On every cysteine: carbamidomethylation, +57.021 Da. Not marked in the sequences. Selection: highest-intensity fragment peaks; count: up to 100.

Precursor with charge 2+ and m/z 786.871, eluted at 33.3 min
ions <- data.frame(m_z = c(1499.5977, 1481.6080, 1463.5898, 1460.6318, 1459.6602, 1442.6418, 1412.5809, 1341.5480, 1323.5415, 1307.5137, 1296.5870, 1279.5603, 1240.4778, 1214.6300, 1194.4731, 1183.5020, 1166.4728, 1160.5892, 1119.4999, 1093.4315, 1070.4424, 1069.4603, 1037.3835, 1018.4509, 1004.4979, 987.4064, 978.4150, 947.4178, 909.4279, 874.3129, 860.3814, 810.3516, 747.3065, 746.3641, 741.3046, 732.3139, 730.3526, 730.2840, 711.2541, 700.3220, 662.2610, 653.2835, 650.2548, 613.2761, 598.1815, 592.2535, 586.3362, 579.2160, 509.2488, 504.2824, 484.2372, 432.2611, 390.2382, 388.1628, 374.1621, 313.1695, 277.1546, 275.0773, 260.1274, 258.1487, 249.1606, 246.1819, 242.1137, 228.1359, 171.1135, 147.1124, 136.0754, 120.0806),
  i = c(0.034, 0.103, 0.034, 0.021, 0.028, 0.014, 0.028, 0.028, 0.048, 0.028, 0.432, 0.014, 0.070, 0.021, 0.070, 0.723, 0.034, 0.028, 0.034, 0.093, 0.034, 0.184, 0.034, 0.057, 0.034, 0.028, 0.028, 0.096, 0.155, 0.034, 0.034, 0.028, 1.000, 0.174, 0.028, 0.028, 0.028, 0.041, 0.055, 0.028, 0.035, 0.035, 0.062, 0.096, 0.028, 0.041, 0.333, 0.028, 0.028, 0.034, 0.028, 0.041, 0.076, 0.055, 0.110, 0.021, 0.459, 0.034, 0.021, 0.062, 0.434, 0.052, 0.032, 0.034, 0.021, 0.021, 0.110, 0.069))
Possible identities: {"IYINCYCPGWVK": 0.99}
Modifications: only the fixed ones
Chemical formula: C73H105N17O18S2
Monoisotopic mass: 1571.7265 Da
Backbone bonds with an ion: 10 of 11
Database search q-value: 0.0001
Measured neutral mass: 1571.727 Da
Order taken from the database: P8-G9
Peaks accounted for: 136.08 immonium Y; 147.11 y(1); 228.14 int IN; 246.18 y(2); 249.16 a(2); 277.15 b(2); 388.16 int INC; 390.24 b(3); 432.26 y(3); 504.28 b(4); 586.34 y(5); 592.25 y(9) 2+; 746.36 y(6); 810.35 b(6)-NH3; 909.43 y(7); 987.41 b(7); 1069.46 y(8); 1166.47 y(9)-NH3; 1183.50 y(9); 1279.56 y(10)-NH3; 1296.59 y(10); 1459.66 y(11)

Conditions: This one is from Actinidia chinensis. Sample conditions: material: extracellular vesicles from pollen; treatment: germinated pollen; medium: germination medium (10% sucrose, boric acid, calcium nitrate). Enzyme: trypsin. Recorded on TripleTOF 6600.